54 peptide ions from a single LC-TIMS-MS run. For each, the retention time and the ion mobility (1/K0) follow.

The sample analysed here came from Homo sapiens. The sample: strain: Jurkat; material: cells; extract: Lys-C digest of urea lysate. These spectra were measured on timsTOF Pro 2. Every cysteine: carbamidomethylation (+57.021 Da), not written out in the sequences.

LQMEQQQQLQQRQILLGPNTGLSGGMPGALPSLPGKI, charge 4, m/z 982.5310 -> 1/K0 1.146, RT 43.3 min
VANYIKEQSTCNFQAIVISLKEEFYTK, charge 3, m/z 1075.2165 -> 1/K0 1.200, RT 45.9 min
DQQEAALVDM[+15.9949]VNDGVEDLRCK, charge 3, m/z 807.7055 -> 1/K0 0.976, RT 36.5 min
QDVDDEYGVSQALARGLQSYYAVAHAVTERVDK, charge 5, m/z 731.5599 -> 1/K0 0.920, RT 48.8 min
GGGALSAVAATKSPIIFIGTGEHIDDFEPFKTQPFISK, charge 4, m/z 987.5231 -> 1/K0 1.165, RT 44.3 min
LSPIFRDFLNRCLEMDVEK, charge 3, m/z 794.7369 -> 1/K0 0.969, RT 42.6 min
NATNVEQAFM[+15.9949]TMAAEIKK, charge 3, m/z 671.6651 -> 1/K0 0.875, RT 41.2 min
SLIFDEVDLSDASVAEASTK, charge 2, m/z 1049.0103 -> 1/K0 1.175, RT 42.1 min
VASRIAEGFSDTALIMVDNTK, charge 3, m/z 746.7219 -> 1/K0 0.991, RT 39.0 min
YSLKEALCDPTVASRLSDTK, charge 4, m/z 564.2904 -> 1/K0 0.856, RT 32.6 min
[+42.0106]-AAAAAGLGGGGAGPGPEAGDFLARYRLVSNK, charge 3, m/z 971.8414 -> 1/K0 1.086, RT 40.4 min
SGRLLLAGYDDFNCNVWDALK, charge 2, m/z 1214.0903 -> 1/K0 1.255, RT 44.4 min
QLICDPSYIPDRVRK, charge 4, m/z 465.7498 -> 1/K0 0.719, RT 27.6 min
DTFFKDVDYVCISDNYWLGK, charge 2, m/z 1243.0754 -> 1/K0 1.264, RT 45.7 min
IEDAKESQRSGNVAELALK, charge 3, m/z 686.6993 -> 1/K0 0.857, RT 24.5 min
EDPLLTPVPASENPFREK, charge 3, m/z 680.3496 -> 1/K0 0.876, RT 36.2 min
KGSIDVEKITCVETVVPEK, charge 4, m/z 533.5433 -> 1/K0 0.783, RT 32.1 min
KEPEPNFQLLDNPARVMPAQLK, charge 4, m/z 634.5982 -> 1/K0 0.883, RT 36.8 min
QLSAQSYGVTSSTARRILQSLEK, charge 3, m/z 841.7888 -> 1/K0 1.036, RT 38.9 min
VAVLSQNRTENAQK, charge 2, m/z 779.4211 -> 1/K0 0.996, RT 17.5 min
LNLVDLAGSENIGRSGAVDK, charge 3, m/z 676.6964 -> 1/K0 0.905, RT 35.5 min
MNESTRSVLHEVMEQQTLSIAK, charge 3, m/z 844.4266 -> 1/K0 0.973, RT 34.7 min
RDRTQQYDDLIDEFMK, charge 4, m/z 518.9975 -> 1/K0 0.794, RT 39.1 min
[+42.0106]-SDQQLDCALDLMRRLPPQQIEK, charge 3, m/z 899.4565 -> 1/K0 0.976, RT 43.5 min
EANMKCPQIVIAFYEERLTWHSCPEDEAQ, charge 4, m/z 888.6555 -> 1/K0 0.998, RT 42.5 min
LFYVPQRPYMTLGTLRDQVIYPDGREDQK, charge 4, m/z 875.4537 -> 1/K0 1.018, RT 38.9 min
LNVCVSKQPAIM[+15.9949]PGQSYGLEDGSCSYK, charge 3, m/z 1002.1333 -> 1/K0 1.014, RT 30.9 min
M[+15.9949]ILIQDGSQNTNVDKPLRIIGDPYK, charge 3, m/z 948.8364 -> 1/K0 1.017, RT 34.2 min
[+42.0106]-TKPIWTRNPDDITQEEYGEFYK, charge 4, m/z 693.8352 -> 1/K0 0.908, RT 34.4 min
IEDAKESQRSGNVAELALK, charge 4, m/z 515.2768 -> 1/K0 0.861, RT 24.4 min
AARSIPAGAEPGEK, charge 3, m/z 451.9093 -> 1/K0 0.773, RT 17.3 min
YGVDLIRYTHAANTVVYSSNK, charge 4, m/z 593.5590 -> 1/K0 0.864, RT 33.2 min
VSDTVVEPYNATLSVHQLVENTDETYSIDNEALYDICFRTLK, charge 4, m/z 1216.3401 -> 1/K0 1.182, RT 47.1 min
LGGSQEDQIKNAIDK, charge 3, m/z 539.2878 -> 1/K0 0.756, RT 25.4 min
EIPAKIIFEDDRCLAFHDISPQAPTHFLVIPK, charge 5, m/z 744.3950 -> 1/K0 0.990, RT 42.0 min
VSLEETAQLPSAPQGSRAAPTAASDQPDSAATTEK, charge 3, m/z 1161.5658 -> 1/K0 1.047, RT 29.0 min
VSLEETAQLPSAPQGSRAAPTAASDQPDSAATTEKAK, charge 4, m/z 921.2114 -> 1/K0 1.026, RT 27.4 min
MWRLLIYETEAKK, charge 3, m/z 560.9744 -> 1/K0 0.799, RT 34.2 min
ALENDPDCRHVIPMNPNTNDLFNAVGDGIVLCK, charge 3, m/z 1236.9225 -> 1/K0 1.122, RT 41.6 min
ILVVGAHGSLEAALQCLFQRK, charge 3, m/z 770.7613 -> 1/K0 1.002, RT 45.4 min
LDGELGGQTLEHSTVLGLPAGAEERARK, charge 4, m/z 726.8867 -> 1/K0 0.941, RT 31.5 min
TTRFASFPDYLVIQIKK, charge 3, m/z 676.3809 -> 1/K0 0.892, RT 38.7 min
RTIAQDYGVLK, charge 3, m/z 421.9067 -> 1/K0 0.715, RT 26.4 min
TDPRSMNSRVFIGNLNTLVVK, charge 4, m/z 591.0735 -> 1/K0 0.837, RT 37.1 min
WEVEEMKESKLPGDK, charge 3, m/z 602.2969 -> 1/K0 0.835, RT 27.3 min
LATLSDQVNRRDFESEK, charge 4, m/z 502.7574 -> 1/K0 0.773, RT 24.9 min
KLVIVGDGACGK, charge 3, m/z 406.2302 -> 1/K0 0.718, RT 22.7 min
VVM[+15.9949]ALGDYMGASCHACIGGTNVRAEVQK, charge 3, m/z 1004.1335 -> 1/K0 1.091, RT 30.5 min
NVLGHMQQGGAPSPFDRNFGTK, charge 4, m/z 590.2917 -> 1/K0 0.868, RT 29.9 min
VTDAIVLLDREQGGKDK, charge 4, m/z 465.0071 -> 1/K0 0.742, RT 28.5 min
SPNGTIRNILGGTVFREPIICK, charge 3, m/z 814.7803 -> 1/K0 0.990, RT 38.7 min
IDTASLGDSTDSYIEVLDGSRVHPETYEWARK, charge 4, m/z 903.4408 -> 1/K0 1.032, RT 38.4 min
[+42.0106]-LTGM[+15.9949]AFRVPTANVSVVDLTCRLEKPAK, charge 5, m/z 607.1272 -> 1/K0 0.856, RT 36.3 min
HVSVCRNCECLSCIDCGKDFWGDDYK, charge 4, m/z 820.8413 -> 1/K0 0.962, RT 30.9 min